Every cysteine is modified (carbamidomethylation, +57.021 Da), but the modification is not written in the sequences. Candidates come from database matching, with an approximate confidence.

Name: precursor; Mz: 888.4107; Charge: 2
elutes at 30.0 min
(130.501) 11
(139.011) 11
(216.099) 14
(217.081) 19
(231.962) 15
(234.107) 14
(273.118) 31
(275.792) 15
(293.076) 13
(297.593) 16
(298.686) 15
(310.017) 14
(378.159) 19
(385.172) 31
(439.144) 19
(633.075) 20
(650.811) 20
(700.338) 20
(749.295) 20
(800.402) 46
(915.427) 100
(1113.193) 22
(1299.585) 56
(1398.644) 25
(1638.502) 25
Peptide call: RAQTGSAGADPTADVSGQS
Match probability: 0.90
Runners-up: none
Elemental formula: C69H114N24O31 | Theoretical neutral mass: 1774.8082 Da | Bonds covered: 5 of 18 | Precursor neutral mass: 1774.807 Da | Residues the ladder does not order: R1-A9, P11-D14, S16-G17, Q18-S19
Peaks accounted for: 234.107 [y2], 378.159 [y4], 800.402 [b9], 915.427 [b10], 1299.585 [b14], 1398.644 [b15], 216.099 [y2-18], 217.081 [y2-17], 273.118 [y3-18], 385.172 [int ADPT]

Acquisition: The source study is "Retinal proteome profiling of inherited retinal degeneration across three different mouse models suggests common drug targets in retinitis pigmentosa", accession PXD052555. Sampled organism(s): Mus musculus. Retinal proteomes of inherited retinal degeneration mouse models were compared with age- and sex-matched wild-type mice to find shared disease pathways and possible drug targets in retinitis pigmentosa. This set holds the rd10 cohort reared in darkness to postnatal day 28, then moved to cyclic light and sampled at postnatal day 38, with 6 rd10 and 6 wild-type retinas analysed by data-dependent acquisition. The sample: material: retina; genotype: Pde6b rd10 homozygous; health: retinitis pigmentosa model; time: postnatal day 38; setting: dark rearing to postnatal day 28, then cyclic light rearing for 9 days; sex: male. Digestion enzyme: trypsin. Spectra were acquired by HCD fragmentation; the instrument was Q Exactive.